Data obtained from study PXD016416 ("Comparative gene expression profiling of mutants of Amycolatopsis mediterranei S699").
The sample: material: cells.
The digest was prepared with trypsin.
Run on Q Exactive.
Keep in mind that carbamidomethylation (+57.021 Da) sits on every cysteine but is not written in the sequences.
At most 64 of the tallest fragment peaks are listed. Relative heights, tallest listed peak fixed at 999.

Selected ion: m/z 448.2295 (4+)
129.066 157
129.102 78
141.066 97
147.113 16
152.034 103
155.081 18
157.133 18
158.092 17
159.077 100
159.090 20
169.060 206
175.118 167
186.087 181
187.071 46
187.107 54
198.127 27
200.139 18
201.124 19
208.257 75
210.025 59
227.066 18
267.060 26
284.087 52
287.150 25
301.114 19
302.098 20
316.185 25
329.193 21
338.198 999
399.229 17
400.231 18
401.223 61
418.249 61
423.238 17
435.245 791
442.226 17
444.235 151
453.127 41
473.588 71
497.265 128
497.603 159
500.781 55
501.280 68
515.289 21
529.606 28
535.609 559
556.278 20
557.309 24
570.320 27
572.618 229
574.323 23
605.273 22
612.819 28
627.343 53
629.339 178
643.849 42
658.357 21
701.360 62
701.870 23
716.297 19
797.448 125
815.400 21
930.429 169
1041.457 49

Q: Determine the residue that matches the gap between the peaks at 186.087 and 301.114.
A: The gap equals 115.027 and corresponds to aspartate (D), which has a residue mass of 115.027.

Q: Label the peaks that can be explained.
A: y1 +R 175.118, y3 +SR 418.249, y6++ +TGV 338.198, y8++ +PD 444.235, y9++ +L 500.781, y11+++ +FR 435.245, y12+++ +D 473.588, y13+++ +A 497.265, y14+++ +D 535.609, b2 +GQ 186.087, b3 +D 301.114, y3-NH3 401.223, y5-NH3 557.309, y6-NH3 658.357, y6-H2O++ 329.193, y10-NH3++ 570.320, y11-NH3++ 643.849, y12-NH3++ 701.360, b2-NH3 169.060, b3-NH3 284.087, a2 158.092, int(TG-H2O) 141.066, int(TG) 159.077, int(DA) 187.071, int(VS) 187.107, int(DAD) 302.098, int(GVSR) 400.231, y13+++ M+1 497.603, y9++ M+1 501.280

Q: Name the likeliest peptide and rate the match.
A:
#1 GQDADFRLPDTGVSRR | almost certain

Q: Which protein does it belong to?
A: FHA domain-containing protein (RAM_00285, A0A9R0NQ35), residues 343 to 358.

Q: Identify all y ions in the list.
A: y1, y3, y6, y8, y9, y11, y12, y13 and y14.

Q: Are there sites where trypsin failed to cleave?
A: The sequence shows 2: after R7 and R15.

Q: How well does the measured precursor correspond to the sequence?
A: Taking 448.2290 as the calculated m/z, the error equals +1.2 ppm.